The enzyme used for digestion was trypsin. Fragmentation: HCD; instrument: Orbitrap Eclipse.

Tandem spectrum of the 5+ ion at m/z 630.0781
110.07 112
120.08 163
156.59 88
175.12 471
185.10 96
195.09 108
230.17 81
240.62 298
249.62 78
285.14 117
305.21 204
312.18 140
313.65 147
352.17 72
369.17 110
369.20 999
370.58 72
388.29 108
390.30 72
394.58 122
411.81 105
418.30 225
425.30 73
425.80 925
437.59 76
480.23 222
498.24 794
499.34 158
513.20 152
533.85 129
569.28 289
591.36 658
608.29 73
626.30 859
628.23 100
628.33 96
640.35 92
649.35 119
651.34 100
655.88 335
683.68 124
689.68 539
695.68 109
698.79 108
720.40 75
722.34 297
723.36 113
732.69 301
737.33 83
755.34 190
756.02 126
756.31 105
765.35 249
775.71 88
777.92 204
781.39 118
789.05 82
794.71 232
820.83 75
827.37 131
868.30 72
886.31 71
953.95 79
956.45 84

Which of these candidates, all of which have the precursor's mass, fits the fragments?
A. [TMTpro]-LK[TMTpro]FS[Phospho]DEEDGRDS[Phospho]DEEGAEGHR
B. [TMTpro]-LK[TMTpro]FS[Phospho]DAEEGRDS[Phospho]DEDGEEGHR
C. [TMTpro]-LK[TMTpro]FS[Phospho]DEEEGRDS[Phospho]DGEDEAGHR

The peptide is [TMTpro]-LK[TMTpro]FS[Phospho]DEEDGRDS[Phospho]DEEGAEGHR (A). Compare the matched b and y ions: 16 for A, 11 for B and 11 for C.

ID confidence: firm
Peak identities:
y3	369.20
b2(2+)	425.80
y6	626.30
y4	498.24
b5-98(2+)	591.36
y1	175.12
b6-98(2+)	655.88
y4-18(2+)	240.62
y5	569.28
b1	418.30
y4-18	480.23
tag ion	305.21
b8-98(2+)	777.92
y7	755.34
imm(F)	120.08
b3(2+)	499.34
y6(2+)	313.65
y2	312.18
b4-98(2+)	533.85
y5(2+)	285.14
imm(H)	110.07
y7-18(2+)	369.17
internal GH	195.09
y13-98(2+)	698.79
y14-98(2+)	756.31
y3(2+)	185.10
b5(2+)	640.35
y2(2+)	156.59
y7-18	737.33
y4(2+)	249.62
y15-98(2+)	820.83
b7-98(2+)	720.40
y6-18	608.29
a1	390.30
y3-17	352.17